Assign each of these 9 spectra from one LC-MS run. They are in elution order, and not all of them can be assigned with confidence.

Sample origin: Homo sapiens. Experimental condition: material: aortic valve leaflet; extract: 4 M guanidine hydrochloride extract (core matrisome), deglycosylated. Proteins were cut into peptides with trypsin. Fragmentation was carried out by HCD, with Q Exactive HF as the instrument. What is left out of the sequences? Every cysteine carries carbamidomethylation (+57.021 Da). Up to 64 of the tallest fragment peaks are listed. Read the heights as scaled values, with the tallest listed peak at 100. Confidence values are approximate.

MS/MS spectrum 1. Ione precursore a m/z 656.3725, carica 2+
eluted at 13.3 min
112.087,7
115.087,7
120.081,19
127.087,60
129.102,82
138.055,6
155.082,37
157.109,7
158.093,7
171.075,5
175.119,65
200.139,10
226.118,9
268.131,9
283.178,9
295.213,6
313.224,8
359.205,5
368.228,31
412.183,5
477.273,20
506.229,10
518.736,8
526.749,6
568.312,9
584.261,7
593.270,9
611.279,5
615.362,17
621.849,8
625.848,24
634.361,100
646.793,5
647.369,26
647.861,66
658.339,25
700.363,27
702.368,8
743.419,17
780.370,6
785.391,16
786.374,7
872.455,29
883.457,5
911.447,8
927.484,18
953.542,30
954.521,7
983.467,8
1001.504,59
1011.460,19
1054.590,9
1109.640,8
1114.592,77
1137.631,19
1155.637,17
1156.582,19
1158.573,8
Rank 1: RTTPPTTATPIR
Probability: 90%
Marked peaks:
mz,ion
175.119,y1
953.542,y9
477.273,y9++
1054.590,y10
1155.637,y11
359.205,b3
927.484,b9
1137.631,b11
157.109,y1-H2O
158.093,y1-NH3
368.228,y3-NH3
647.369,p-H2O++
647.861,p-NH3++
112.087,imm R-NH3

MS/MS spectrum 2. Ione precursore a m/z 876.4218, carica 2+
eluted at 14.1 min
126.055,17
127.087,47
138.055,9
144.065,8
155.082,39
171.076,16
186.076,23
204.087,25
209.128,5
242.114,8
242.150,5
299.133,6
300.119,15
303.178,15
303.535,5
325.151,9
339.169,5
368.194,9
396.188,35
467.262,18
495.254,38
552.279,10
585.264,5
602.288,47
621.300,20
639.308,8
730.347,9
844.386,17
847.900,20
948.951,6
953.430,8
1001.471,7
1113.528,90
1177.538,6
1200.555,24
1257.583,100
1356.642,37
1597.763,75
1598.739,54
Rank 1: not identified

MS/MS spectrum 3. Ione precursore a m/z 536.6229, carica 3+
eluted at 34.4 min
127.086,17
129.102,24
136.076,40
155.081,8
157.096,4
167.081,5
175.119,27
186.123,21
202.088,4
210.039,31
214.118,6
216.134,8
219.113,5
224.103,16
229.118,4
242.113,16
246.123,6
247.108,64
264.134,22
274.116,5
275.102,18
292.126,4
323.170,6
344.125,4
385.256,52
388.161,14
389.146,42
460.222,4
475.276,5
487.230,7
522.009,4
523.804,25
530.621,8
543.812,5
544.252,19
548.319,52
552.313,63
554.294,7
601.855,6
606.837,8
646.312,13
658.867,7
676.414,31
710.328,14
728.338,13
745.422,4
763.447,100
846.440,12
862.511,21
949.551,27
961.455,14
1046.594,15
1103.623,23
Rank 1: QYNVGPSVSKYPLR
Probability: 99%
Marked peaks:
mz,ion
175.119,y1
385.256,y3
548.319,y4
676.414,y5
763.447,y6
862.511,y7
949.551,y8
475.276,y8++
1046.594,y9
523.804,y9++
1103.623,y10
552.313,y10++
601.855,y11++
658.867,y12++
292.126,b2
745.422,y6-H2O
274.116,b2-H2O
275.102,b2-NH3
388.161,b3-H2O
389.146,b3-NH3
487.230,b4-H2O
544.252,b5-H2O
728.338,b7-H2O
264.134,a2
530.621,p-H2O+++
127.086,internal GP-CO
129.102,internal VG-CO
155.081,internal GP
157.096,internal VG
186.123,internal NV-CO
214.118,internal NV
216.134,internal SK
224.103,internal GPS-H2O
242.113,internal GPS
136.076,imm Y

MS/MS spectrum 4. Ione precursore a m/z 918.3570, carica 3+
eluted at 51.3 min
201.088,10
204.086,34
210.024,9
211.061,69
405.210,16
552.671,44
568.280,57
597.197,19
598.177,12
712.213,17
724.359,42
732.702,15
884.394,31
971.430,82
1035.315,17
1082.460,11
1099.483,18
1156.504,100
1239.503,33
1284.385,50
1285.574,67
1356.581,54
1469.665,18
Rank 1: EPGCGCCMTCALAEGQSCGVYTER
Probability: 90%
Marked peaks:
mz,ion
405.210,y3
568.280,y4
724.359,y6
884.394,y7
971.430,y8
1099.483,y9
1156.504,y10
1356.581,y12
1469.665,y13
1284.385,b11
1082.460,y9-NH3
1035.315,b9-H2O
201.088,internal AE

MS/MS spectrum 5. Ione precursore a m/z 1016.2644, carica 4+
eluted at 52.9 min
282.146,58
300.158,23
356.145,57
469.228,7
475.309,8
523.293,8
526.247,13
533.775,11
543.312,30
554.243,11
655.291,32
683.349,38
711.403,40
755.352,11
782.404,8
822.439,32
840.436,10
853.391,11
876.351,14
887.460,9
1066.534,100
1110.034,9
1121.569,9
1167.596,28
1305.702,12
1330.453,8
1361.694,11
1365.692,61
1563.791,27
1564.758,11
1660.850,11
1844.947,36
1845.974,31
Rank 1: LAPTTPEKPAPTTPEELAPTTPEEPTPTTPEEPAPTTPK
Probability: 90%
Marked peaks:
mz,ion
543.312,y5
711.403,y7
840.436,y8
1066.534,y10
533.775,y10++
1167.596,y11
1365.692,y13
683.349,y13++
1563.791,y15
782.404,y15++
1305.702,b13
1660.850,b16
887.460,b17++
1844.947,b18
822.439,y8-H2O
282.146,internal PTT-H2O
300.158,internal PTT
356.145,internal PEE
469.228,internal PEEL
526.247,internal PTTPE
554.243,internal PEEPT
655.291,internal PTTPEE

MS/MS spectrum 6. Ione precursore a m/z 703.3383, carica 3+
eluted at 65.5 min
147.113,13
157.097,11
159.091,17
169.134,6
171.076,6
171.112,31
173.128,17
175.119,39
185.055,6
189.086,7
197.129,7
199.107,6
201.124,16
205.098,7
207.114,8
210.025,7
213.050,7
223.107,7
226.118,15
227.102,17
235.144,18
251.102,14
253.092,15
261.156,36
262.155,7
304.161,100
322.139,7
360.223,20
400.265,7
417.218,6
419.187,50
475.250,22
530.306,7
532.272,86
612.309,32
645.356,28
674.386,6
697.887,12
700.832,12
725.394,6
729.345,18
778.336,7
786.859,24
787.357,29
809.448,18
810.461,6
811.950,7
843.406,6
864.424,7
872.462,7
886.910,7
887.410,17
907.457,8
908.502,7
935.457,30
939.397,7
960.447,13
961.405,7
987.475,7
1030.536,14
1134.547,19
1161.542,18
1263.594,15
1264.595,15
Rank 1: none found

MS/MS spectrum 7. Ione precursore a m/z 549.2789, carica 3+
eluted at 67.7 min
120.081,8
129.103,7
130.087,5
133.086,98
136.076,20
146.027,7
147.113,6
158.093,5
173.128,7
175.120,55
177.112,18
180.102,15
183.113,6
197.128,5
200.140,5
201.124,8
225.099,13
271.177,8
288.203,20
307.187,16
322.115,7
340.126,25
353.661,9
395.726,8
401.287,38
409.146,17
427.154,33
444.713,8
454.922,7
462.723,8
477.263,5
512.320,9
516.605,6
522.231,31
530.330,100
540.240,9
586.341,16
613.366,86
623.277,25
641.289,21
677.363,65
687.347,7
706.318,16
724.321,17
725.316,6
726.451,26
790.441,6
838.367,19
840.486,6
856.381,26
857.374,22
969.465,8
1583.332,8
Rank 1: DSHSLTTNIM[+15.9949]EILR
Probability: 99%
Marked peaks:
mz,ion
175.120,y1
288.203,y2
401.287,y3
530.330,y4
677.363,y5
790.441,y6
395.726,y6++
340.126,b3
427.154,b4
540.240,b5
641.289,b6
856.381,b8
969.465,b9
623.277,b11++
158.093,y1-NH3
271.177,y2-NH3
512.320,y4-H2O
613.366,y5-CH4SO
726.451,y6-CH4SO
322.115,b3-H2O
409.146,b4-H2O
522.231,b5-H2O
724.321,b7-H2O
838.367,b8-H2O
173.128,internal SL-CO
183.113,internal SL-H2O
201.124,internal SL
225.099,internal SH

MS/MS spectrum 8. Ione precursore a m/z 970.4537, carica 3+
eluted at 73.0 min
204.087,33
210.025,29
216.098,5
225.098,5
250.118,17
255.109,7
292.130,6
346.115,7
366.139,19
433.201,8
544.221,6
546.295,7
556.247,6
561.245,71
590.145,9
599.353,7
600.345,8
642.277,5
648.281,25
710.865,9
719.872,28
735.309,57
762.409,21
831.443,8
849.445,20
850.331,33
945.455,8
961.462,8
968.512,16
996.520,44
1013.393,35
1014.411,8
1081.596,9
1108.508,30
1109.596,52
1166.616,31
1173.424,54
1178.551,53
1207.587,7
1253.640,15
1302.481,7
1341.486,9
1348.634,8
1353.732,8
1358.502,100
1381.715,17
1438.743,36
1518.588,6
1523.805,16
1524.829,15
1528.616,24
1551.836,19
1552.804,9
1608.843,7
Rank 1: not identified

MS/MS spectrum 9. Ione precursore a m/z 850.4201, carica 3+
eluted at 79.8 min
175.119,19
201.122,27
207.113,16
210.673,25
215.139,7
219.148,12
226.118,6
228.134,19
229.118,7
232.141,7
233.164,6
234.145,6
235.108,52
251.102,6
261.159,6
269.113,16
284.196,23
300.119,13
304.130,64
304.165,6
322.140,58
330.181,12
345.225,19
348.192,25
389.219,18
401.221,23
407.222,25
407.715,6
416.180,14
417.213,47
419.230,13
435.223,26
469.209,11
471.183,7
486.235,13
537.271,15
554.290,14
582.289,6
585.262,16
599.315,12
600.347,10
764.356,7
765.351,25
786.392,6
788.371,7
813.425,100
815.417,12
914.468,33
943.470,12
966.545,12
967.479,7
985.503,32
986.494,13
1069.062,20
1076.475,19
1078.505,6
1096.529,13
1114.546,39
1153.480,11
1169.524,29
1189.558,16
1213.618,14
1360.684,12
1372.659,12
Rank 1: VQCFGLEQGGLFVEATPQQDIGR
Probability: 99%
Marked peaks:
mz,ion
175.119,y1
232.141,y2
345.225,y3
813.425,y7
914.468,y8
985.503,y9
1114.546,y10
1213.618,y11
1360.684,y12
228.134,b2
1076.475,b10
1189.558,b11
1096.529,y10-H2O
582.289,internal PQQDI